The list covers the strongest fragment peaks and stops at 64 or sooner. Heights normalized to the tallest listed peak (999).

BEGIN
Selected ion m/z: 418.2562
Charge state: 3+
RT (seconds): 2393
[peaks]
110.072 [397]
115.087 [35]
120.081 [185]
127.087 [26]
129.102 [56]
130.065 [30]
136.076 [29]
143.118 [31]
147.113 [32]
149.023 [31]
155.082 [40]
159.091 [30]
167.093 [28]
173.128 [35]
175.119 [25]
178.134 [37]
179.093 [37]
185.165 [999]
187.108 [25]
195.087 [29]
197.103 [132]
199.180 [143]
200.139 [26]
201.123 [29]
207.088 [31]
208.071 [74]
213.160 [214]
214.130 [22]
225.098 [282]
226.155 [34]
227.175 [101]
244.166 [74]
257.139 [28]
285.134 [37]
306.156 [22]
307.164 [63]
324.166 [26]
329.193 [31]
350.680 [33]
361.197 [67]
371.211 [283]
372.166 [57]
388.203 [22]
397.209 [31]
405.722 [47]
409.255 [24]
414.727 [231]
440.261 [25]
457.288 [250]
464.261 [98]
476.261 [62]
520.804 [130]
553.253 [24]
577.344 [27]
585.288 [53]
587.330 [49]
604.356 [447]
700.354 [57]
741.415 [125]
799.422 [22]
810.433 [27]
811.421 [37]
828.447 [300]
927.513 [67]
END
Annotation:
147.113: y1
244.166: y2
457.288: y4
604.356: y5
741.415: y6
371.211: y6++
828.447: y7
414.727: y7++
927.513: y8
464.261: y8++
520.804: y9++
577.344: y10++
213.160: b2
129.102: y1-H2O
226.155: y2-H2O
440.261: y4-NH3
587.330: y5-NH3
810.433: y7-H2O
811.421: y7-NH3
405.722: y7-H2O++
185.165: a2
187.108: internal VS
197.103: internal SH-CO
199.180: internal IL-CO
207.088: internal SH-H2O
214.130: internal GR
225.098: internal SH
227.175: internal IL
257.139: internal HF-CO
285.134: internal HF
306.156: internal VSH-H2O
324.166: internal VSH
361.197: internal FGR
372.166: internal SHF
110.072: imm H
120.081: imm F
Candidate: VILVSHFGRPK
Confidence: 0.99
Could also be: none
Elemental formula: C59H97N17O13
Calculated monoisotopic mass: 1251.7452 Da
Precursor mass error: +1.3 ppm
Bonds covered: 9 of 10
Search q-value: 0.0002
Precursor neutral mass: 1251.747 Da

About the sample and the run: Sample organism: Synechococcus elongatus PCC 7942 = FACHB-805. Isolated thylakoid membranes digested in-solution with trypsin (Rapigest, ammonium bicarbonate), C18 StageTip desalting; nanoLC-MS/MS on a Q Exactive in data-dependent top-10 mode; label-free quantification in Progenesis QI. Experimental condition: strain: PCC 7942; material: isolated thylakoid membranes; genotype: wild type; medium: BG11; treatment: growth light (40 µmol photons m-2 s-1); time: 14 days. The proteins had been digested by trypsin. Instrument = Q Exactive.